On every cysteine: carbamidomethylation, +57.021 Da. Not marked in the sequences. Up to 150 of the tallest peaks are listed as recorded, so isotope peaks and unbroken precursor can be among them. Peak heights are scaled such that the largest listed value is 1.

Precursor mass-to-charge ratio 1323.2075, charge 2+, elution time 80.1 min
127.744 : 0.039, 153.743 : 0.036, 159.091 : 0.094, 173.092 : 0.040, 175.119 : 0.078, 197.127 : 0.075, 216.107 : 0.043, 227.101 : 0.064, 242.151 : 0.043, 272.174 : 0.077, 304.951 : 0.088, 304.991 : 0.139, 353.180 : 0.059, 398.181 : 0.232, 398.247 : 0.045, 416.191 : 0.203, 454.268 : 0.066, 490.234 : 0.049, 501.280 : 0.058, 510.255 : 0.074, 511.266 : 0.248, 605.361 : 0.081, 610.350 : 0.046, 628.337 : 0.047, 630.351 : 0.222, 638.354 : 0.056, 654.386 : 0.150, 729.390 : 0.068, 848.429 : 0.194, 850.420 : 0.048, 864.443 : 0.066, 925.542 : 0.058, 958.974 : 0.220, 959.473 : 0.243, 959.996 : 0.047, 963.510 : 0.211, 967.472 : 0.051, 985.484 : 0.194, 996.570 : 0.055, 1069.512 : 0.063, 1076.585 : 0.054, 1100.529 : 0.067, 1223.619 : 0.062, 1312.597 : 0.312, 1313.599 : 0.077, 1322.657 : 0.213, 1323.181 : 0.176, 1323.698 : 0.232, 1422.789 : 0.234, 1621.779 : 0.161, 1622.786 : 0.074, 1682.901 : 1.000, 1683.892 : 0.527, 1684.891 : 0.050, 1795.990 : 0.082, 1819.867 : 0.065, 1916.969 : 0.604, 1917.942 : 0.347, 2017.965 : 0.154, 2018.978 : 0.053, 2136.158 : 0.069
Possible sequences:
#1 VPEPSPATALPYPSLEATGLPSVVPR (90%)
Molecular formula: C121H193N29O37
Calculated mass: 2644.4112 Da
Bonds covered: 10 of 25
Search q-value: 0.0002
Protein: Vacuolar protein sorting-associated protein 37B (Vps37b, Q8R0J7)
Organism: Mus musculus
Precursor neutral mass: 2644.400 Da
Residues the ladder does not order: V1-P2, E3-S5, P6-A9, P11-Y12, P13-E16, T18-L20, P21-V24
What each peak is: y1 = 175.12, b2 = 197.13, y2 = 272.17, internal PSPA = 353.18, b5 = 510.26, y6 = 654.39, b9 = 850.42, y9 = 925.54, b10 = 963.51, y10 = 996.57, b12 = 1223.62, y14 = 1422.79, y16 = 1682.90, y16 iso1 = 1683.89, y16 iso2 = 1684.89, y17 = 1795.99, y21 = 2136.16

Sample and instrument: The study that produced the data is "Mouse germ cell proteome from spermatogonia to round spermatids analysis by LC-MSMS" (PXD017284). The sample derives from Mus musculus. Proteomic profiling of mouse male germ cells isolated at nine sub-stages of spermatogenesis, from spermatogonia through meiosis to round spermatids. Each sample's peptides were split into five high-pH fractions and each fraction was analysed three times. Experimental condition: material: male germ cells; fraction: fraction 4. Enzyme used for proteolysis: trypsin. Instrument = Q Exactive HF; fragmentation = HCD.